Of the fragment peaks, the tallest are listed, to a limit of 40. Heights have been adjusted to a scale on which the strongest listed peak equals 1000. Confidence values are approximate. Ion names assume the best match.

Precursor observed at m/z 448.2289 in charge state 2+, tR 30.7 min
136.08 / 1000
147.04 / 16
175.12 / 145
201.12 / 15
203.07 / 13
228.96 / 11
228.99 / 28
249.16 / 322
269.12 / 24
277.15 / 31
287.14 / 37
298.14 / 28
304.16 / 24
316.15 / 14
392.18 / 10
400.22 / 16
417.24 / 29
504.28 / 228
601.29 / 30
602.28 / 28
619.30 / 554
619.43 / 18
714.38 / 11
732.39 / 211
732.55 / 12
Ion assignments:
136.08  imm. Y
175.12  y1
201.12  internal-SL
203.07  internal-DS
249.16  a2
277.15  b2
287.14  y2-17
298.14  internal-LDS-18
304.16  y2
316.15  internal-LDS
392.18  b3
400.22  y3-17
417.24  y3
504.28  y4
601.29  y5-18
602.28  y5-17
619.30  y5
714.38  y6-18
732.39  y6
Proposed peptide: YLDSLER (99%)
PTMs: none
Explained intensity: 96%
Bonds covered: 6 of 6
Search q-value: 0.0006
Precursor neutral mass: 894.443 Da
Order not shown by the fragments: none

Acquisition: The sample: organism: Metallosphaera javensis; material: whole cells; treatment: none (host monoculture). Proteins were proteolysed with trypsin. Instrument: Orbitrap Exploris 480, HCD.